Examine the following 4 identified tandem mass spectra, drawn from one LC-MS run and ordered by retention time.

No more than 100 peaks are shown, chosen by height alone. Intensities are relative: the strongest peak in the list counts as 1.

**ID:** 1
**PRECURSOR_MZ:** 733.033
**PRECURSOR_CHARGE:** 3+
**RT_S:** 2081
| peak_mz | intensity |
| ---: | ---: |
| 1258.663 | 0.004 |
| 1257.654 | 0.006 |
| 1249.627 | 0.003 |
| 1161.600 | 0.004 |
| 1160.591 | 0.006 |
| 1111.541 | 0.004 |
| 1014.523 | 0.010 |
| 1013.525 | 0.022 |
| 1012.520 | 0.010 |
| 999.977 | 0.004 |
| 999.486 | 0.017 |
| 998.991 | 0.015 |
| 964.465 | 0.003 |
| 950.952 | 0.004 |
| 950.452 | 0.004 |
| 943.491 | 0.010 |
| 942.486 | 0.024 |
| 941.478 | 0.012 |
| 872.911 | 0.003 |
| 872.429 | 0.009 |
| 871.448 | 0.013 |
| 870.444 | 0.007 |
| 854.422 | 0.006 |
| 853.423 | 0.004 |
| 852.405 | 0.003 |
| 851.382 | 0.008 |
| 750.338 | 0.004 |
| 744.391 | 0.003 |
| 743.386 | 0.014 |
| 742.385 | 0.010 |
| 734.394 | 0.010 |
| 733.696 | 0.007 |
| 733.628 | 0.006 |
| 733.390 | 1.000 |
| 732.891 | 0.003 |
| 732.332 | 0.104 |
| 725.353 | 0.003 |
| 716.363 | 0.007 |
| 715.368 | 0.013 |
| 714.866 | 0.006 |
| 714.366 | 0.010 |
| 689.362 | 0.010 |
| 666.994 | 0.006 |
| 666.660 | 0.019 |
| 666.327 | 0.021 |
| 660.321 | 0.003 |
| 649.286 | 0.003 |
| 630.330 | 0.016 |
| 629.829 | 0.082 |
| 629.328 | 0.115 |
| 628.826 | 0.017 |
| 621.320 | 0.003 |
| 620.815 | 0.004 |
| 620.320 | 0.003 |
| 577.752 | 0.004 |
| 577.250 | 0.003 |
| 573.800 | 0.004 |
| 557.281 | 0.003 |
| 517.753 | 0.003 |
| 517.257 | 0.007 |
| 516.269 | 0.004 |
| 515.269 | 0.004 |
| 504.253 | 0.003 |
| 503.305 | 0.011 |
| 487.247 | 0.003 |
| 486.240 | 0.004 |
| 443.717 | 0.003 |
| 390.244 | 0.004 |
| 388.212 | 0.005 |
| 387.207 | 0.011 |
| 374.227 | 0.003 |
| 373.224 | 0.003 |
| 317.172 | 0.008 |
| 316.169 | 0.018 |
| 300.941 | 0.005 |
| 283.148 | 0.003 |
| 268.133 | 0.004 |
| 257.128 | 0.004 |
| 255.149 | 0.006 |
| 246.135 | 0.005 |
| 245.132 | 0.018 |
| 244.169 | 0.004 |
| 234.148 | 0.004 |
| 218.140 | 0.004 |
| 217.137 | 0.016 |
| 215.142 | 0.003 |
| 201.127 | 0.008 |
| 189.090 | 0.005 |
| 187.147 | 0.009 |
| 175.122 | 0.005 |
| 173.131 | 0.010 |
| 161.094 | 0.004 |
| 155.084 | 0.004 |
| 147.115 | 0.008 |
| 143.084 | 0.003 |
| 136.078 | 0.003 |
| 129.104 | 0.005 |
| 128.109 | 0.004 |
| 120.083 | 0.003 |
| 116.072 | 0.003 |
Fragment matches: 120.08 immonium F | 129.10 y1-H2O | 147.12 y1 | 173.13 a2 | 201.13 b2 | 234.15 y2 | 649.29 y6 | 666.33 y19 3+ | 666.66 y19 3+ iso1 | 666.99 y19 3+ iso2 | 715.37 b14-H2O 2+ | 750.34 y7 | 851.38 y8 | 950.45 y18 2+ | 950.95 y18 2+ iso1 | 964.47 y9 | 998.99 y19 2+ | 999.49 y19 2+ iso1 | 1111.54 y10
Top hit: VTPGVGAHTHEFITTGQDDSK
Certainty: 90%
Alternative assignments: none
Formula: C94H145N27O34
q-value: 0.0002
Organism: Brochothrix thermosphacta
Residues the ladder does not order: V1-T2, G4-E11, G16-D19

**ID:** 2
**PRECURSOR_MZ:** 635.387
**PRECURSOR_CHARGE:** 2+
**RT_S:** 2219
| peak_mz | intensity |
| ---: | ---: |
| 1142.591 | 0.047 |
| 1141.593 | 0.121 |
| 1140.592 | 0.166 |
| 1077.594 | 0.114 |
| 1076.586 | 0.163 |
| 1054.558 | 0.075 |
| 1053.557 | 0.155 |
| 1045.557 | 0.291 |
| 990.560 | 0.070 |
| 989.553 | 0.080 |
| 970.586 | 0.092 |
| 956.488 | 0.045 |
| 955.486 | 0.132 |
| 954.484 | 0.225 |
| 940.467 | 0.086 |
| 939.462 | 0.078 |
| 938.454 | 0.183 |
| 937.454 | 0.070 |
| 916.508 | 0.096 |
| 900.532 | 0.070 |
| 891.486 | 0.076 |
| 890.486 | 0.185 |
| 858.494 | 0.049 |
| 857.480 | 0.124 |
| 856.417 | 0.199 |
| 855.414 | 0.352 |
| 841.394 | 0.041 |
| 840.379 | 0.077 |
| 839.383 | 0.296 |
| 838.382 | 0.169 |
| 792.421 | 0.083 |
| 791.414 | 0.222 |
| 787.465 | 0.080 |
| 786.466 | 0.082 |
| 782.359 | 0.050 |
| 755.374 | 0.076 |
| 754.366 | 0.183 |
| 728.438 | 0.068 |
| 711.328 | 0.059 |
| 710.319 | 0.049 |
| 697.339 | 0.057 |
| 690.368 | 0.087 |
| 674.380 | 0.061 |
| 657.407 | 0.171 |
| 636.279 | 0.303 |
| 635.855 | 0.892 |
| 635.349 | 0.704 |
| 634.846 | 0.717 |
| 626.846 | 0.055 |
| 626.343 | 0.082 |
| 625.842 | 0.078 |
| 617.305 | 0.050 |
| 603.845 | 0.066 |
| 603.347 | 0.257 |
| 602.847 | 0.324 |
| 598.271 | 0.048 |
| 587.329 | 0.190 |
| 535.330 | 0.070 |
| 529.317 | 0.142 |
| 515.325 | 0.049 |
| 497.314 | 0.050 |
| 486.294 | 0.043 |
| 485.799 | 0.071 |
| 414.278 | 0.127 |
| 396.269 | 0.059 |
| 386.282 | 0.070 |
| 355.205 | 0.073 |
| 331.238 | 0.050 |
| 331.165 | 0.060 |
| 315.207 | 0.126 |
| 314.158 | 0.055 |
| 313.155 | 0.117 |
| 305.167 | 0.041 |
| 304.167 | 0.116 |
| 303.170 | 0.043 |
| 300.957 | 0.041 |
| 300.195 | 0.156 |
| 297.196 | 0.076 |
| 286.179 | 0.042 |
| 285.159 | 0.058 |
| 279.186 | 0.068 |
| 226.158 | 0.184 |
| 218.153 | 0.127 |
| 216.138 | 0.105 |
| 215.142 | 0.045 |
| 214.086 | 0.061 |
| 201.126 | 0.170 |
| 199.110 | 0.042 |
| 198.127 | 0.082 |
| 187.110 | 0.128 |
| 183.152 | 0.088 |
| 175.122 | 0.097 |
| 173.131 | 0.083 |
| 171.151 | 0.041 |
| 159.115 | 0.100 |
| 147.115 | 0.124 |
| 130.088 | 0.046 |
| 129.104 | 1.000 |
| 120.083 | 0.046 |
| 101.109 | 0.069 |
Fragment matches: 101.11 immonium K | 173.13 a2 | 175.12 y1 | 201.13 b2 | 300.20 b3 | 485.80 y9 2+ | 529.32 y5 | 535.33 y10 2+ | 657.41 y6 | 786.47 y7 | 787.47 y7 iso1 | 970.59 y9
Top hit: SLVLAEKPSVAR
Certainty: 90%
Alternative assignments: none
Formula: C56H100N16O17
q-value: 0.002
Organism: Brochothrix thermosphacta
Residues the ladder does not order: S1-L2, L4-A5, P8-A11
Another precursor seems to contribute: KSVVTGVEM[Oxidation]FR/2 at m/z 634.85, with 216.14 b2 | 315.21 b3 | 414.28 b4 | 515.33 b5 | 598.27 y4 | 697.34 y5 | 754.37 y6 | 855.41 y7 | 954.48 y8 | 1053.56 y9 | 1140.59 y10

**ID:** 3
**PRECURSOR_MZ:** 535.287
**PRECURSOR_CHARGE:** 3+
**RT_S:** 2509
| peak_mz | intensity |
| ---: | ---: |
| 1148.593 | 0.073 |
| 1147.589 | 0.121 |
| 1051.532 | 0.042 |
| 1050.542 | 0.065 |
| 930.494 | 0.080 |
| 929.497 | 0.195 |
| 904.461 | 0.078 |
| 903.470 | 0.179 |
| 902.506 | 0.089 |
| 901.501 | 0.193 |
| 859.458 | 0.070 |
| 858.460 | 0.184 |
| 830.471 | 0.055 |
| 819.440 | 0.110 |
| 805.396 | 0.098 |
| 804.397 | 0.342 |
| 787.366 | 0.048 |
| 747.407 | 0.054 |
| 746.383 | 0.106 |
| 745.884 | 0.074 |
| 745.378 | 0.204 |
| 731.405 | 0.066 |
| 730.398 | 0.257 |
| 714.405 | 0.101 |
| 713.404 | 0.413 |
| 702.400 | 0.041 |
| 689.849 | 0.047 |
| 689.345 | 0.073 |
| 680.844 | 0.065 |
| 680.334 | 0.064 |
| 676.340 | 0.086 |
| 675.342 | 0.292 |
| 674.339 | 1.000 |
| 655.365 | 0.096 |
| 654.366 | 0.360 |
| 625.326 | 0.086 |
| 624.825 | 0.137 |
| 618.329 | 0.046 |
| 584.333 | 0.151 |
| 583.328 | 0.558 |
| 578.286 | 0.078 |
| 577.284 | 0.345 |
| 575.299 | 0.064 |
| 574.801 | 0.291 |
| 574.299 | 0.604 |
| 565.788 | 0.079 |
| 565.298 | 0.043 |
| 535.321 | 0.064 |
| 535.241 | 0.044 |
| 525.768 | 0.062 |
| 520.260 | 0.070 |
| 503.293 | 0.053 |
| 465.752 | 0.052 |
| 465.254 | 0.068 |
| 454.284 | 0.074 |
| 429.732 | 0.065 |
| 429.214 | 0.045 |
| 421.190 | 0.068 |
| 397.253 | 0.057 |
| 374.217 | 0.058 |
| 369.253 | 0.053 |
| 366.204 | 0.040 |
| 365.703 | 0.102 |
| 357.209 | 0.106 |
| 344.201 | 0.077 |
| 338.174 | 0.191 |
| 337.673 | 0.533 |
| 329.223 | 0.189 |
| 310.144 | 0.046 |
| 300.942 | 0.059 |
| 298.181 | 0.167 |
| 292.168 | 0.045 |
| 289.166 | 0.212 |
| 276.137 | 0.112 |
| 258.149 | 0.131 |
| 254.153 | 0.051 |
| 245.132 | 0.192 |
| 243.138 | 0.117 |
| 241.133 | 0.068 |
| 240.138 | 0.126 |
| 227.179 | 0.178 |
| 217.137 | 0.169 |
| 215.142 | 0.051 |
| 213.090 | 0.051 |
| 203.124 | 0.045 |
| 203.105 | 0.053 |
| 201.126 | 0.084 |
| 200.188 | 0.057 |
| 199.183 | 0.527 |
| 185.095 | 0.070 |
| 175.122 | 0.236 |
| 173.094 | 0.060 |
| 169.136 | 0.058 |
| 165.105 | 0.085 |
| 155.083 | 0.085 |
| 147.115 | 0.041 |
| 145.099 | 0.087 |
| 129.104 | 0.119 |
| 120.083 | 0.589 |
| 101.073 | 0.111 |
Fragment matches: 120.08 immonium F | 129.10 y1-H2O | 147.12 y1 | 199.18 a2 | 200.19 a2 iso1 | 227.18 b2 | 344.20 internal PFV | 525.77 y9 2+ | 565.30 y10-H2O 2+ | 565.79 y10-NH3 2+ | 574.30 y10 2+ | 574.80 y10 2+ iso1 | 575.30 y10 2+ iso2 | 618.33 y5 | 624.83 y11 2+ | 625.33 y11 2+ iso1 | 680.33 y12-H2O 2+ | 689.35 y12 2+ | 689.85 y12 2+ iso1 | 787.37 y7-NH3 | 804.40 y7 | 805.40 y7 iso1 | 903.47 y8 | 1050.54 y9 | 1147.59 y10 | 1148.59 y10 iso1
Top hit: ILETPFVGEDKNNK
Certainty: 90%
Alternative assignments: none
Formula: C71H114N18O24
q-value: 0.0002
Organism: Brochothrix thermosphacta
Residues the ladder does not order: G8-E9, D10-N13
Another precursor seems to contribute: TRPVEFQAPGVMDR/3 at m/z 534.95, with 175.12 y1 | 421.19 y3 | 454.28 b4 | 520.26 y4 | 577.28 y5 | 583.33 b5 | 674.34 y6 | 730.40 b6 | 745.38 y7 | 858.46 b7 | 929.50 b8

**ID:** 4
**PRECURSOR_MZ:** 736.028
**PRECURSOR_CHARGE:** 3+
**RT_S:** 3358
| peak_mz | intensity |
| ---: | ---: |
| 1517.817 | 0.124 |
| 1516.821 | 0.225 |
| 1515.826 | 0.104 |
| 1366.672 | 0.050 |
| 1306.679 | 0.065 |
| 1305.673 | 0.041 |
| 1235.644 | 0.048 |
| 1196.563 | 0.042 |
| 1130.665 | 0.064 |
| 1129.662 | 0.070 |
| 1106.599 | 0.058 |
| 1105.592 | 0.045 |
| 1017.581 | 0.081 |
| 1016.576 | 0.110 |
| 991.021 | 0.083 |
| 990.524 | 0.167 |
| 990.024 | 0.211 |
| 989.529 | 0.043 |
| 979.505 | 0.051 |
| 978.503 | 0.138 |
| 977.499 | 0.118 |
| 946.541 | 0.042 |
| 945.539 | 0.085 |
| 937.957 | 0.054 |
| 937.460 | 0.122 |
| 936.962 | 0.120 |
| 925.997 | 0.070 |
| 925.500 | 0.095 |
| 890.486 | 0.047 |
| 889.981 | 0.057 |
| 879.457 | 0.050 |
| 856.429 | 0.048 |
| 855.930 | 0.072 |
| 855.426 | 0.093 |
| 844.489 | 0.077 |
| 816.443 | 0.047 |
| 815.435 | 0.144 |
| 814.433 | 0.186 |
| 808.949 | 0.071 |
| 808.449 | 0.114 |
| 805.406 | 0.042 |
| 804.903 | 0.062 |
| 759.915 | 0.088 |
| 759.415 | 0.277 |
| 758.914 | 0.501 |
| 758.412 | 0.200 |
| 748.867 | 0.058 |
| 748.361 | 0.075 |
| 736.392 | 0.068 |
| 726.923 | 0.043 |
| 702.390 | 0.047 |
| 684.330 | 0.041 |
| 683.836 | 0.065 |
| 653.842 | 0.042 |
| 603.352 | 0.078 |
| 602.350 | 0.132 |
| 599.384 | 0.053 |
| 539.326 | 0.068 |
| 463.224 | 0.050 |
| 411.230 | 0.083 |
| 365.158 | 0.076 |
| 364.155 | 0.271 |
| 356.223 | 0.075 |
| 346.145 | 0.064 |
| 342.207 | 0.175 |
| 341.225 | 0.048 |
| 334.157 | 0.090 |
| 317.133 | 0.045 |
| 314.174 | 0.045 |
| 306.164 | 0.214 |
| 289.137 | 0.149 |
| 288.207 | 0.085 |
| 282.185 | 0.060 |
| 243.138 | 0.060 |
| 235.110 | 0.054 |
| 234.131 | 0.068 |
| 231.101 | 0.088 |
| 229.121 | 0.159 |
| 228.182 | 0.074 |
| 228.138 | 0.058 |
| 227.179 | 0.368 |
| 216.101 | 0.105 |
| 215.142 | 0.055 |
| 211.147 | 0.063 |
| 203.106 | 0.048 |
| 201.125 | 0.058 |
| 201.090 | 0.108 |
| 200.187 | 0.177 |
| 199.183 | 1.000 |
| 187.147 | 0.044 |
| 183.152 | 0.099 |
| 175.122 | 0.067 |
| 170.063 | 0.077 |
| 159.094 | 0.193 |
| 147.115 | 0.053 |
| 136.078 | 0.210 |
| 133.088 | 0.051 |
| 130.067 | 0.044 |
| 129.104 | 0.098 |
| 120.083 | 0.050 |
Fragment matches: 120.08 immonium F | 136.08 immonium Y | 159.09 immonium W | 175.12 y1 | 288.21 y2 | 306.16 a2 | 334.16 b2 | 683.84 y11 2+ | 748.36 y12 2+ | 748.87 y12 2+ iso1 | 804.90 y13 2+ | 805.41 y13 2+ iso1 | 855.43 y14 2+ | 855.93 y14 2+ iso1 | 856.43 y14 2+ iso2 | 936.96 y15 2+ | 937.46 y15 2+ iso1 | 937.96 y15 2+ iso2 | 1196.56 y9 | 1366.67 y11
Top hit: WFYTIEGLDDEKEYELR
Certainty: 99%
Alternative assignments: none
Formula: C102H144N22O33
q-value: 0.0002
Residues the ladder does not order: W1-F2, G7-L8, D9-E15

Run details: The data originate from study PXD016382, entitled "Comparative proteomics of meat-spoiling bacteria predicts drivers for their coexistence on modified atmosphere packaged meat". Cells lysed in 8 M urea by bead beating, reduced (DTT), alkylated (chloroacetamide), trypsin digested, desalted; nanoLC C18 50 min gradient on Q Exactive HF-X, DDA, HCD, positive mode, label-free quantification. Experimental condition: material: bacterial cells; medium: meat simulation medium; time: exponential growth phase. The proteins were cleaved with trypsin. Fragmentation: HCD; instrument: Q Exactive HF-X.